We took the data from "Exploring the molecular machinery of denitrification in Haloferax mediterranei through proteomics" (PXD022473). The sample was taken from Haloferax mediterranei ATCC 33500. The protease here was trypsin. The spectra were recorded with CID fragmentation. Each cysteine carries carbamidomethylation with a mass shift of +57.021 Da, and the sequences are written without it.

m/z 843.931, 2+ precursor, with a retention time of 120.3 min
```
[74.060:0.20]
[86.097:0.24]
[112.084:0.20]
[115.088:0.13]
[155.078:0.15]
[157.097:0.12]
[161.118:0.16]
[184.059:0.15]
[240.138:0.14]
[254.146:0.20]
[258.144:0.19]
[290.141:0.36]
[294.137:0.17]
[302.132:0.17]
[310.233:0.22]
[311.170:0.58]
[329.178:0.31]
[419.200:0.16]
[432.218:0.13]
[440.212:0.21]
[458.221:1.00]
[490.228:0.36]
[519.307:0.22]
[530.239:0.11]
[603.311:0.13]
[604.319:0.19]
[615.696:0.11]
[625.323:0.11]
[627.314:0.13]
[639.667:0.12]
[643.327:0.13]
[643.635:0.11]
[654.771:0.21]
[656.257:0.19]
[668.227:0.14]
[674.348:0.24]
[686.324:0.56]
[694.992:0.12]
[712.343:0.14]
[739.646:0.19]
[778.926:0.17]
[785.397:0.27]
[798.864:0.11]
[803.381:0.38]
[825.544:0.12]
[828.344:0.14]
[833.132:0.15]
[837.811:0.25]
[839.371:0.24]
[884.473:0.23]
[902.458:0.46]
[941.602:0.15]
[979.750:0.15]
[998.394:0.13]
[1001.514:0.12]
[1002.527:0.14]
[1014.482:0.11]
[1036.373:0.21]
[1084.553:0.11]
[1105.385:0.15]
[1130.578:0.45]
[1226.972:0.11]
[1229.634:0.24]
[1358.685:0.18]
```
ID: [Carbamyl]-LTAEVEVVEALAEDR
Estimated confidence: 0.90
Calculated monoisotopic mass: 1685.8472 Da
Explained intensity: 54%
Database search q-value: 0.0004
Precursor neutral mass: 1685.847 Da
Stretches of unproven order: A12-E13, D14-R15
Fragment annotation: [(74.060, "immonium T"), (86.097, "immonium L/I"), (157.097, "b1"), (240.138, "b2-H2O"), (258.144, "b2"), (290.141, "y2"), (302.132, "internal-TAE"), (311.170, "b3-H2O"), (329.178, "b3"), (440.212, "b4-H2O"), (458.221, "b4"), (490.228, "y4"), (603.311, "y5"), (674.348, "y6"), (686.324, "b6"), (785.397, "b7"), (803.381, "y7"), (884.473, "b8"), (902.458, "y8"), (1001.514, "y9"), (1084.553, "b10"), (1130.578, "y10"), (1229.634, "y11"), (1358.685, "y12")]